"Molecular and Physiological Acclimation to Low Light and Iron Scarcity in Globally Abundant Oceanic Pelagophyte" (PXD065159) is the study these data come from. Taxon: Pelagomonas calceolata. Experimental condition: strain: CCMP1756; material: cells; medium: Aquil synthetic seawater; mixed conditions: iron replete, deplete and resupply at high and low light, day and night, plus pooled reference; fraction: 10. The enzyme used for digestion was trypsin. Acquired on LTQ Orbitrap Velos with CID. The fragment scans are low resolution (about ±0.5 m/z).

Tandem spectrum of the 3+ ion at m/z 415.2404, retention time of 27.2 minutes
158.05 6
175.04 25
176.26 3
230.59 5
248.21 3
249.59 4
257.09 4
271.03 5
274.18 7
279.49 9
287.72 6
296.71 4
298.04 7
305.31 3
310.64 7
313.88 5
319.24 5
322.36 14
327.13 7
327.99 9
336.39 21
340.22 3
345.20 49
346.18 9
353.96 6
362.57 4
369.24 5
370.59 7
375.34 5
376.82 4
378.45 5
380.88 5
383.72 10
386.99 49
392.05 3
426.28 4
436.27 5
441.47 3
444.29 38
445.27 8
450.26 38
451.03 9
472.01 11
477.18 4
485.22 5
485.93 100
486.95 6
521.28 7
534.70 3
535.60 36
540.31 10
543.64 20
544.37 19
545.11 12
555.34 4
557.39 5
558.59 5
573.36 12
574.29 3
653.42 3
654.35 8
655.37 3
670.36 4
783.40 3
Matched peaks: 158.05 [y1-NH3], 175.04 [y1], 274.18 [y2], 279.49 [b3^2], 336.39 [b4^2], 345.20 [y3], 444.29 [y4], 445.27 [y4 13C], 450.26 [b6^2], 485.93 [b7^2], 535.60 [b8^2], 540.31 [b3-NH3], 557.39 [b3], 573.36 [y5], 574.29 [y5 13C], 654.35 [b4-NH3], 655.37 [b4-NH3 13C]
Possible sequences: {"[TMT6plex]-RGNNEVAVR": "secure, 99%"}
Chemical formula: C48[13C]4H91N18[15N]O16
Calculated mass: 1242.6996 Da
Error: -0.2 ppm
Matched intensity: 53%
Bonds covered: 6 of 8
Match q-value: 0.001
Protein: Anaphase-promoting complex subunit 4 WD40 domain-containing protein (PECAL_1P03310, A0A8J2WSP7)
Protein positions: 11-19
Precursor neutral mass: 1242.699 Da